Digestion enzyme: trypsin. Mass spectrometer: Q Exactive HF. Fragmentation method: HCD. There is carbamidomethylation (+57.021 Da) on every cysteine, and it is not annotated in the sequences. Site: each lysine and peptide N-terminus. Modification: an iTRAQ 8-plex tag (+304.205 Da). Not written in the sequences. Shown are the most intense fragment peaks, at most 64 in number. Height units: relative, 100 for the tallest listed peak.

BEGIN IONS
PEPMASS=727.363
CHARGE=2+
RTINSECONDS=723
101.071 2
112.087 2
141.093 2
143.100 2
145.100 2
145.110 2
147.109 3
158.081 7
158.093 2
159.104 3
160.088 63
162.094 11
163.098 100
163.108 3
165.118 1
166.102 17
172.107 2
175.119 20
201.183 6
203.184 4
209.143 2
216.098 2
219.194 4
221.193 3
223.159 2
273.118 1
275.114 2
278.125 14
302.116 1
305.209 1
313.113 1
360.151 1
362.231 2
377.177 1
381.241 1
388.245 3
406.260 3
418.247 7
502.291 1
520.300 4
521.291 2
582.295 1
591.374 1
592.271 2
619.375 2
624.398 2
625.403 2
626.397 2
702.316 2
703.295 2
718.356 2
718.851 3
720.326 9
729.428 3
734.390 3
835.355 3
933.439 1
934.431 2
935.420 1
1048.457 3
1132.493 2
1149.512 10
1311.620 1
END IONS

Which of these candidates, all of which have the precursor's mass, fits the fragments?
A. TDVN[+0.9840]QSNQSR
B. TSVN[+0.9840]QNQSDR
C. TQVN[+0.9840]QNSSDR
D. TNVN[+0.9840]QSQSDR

D, peptide TNVN[+0.9840]QSQSDR. Tally of matched b and y ions: 5 for A, 4 for B, 4 for C and 11 for D.

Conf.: 99%
Marked peaks: 101.07 imm. Q | 112.09 imm. R-NH3 | 158.09 y(1)-NH3 | 175.12 y(1) | 273.12 y(2)-NH3 | 360.15 y(3)-NH3 | 377.18 y(3) | 406.26 b(1) | 502.29 b(2)-H2O | 520.30 b(2) | 591.37 a(3) | 592.27 y(5) | 619.38 b(3) | 702.32 y(6)-H2O | 703.30 y(6)-NH3 | 718.36 precursor-H2O 2+ | 718.85 precursor-NH3 2+ | 720.33 y(6) | 734.39 b(4) | 835.36 y(7) | 934.43 y(8) | 1048.46 y(9)